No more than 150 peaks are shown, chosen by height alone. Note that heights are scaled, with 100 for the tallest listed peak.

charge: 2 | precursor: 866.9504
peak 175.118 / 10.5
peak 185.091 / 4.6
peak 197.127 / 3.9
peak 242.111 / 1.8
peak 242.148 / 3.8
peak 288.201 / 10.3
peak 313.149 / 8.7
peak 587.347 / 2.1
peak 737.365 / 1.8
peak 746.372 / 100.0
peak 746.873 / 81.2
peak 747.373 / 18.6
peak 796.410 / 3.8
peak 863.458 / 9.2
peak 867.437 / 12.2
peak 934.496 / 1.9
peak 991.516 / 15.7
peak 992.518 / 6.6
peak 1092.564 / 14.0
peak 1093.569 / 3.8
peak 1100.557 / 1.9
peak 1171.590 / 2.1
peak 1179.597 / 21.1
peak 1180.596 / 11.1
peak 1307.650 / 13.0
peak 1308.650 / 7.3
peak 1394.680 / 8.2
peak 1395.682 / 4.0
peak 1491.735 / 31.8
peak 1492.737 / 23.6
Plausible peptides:
* AAVPSGASTGAFEAVELR, high
Mods: none | Precursor mass error: +4.1 ppm | Share of listed intensity explained: 95% | Order not fixed by the main ion series: A1-V3, G6-A7, F12-E13, A14-E16
What each peak is:
mz,ion
175.118,y1
185.091,internal PS
197.127,internal VP
242.111,internal PSG
242.148,b3
288.201,y2
313.149,internal PSGA
587.347,y5
737.365,y15-H2O++
746.372,y15++
746.873,y15++ isotope
747.373,y15++ 2nd isotope
863.458,y7
934.496,y8
991.516,y9
992.518,y9 isotope
1092.564,y10
1093.569,y10 isotope
1179.597,y11
1180.596,y11 isotope
1307.650,y13
1308.650,y13 isotope
1394.680,y14
1395.682,y14 isotope
1491.735,y15
1492.737,y15 isotope

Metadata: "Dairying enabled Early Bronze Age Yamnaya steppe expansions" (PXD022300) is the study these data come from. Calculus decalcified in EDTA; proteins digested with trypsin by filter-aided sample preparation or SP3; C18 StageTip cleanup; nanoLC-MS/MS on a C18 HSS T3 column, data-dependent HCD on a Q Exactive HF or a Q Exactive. The sample: organism: Homo sapiens; material: dental calculus (ancient). The enzyme used for digestion was trypsin. Mass spectrometer used: Q Exactive HF.